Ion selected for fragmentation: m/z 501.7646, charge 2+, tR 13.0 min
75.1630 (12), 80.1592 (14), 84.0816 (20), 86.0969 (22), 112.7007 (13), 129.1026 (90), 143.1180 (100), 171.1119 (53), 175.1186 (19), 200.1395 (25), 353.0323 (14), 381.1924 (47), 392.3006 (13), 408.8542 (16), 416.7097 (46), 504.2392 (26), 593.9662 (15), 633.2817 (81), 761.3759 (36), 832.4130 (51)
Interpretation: GIAKEEAER
P(correct): 99%
Formula: C41H71N13O16 | Monoisotopic mass: 1001.5142 Da | Precursor error: +0.5 ppm | Explained intensity: 74% | Source protein: FeS assembly protein SufD (BATR1942_14265, A0ABM5M137) | Species: Bacillus atrophaeus | Measured neutral mass: 1001.515 Da
Peaks accounted for:
143.1180: a2
633.2817: y5
171.1119: b2
832.4130: y7
381.1924: y6^2+
416.7097: y7^2+
761.3759: y6
504.2392: y4
200.1395: AK internal
86.0969: immonium L/I
84.0816: immonium K-NH3
175.1186: y1

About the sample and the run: Sample origin: Bacillus atrophaeus ATCC 9372. The sample: strain: ATCC 9372; material: spores; extract: SDS-PAGE single band, trypsin digest. Peptides were produced with trypsin as the protease. The spectra were recorded on Q Exactive HF.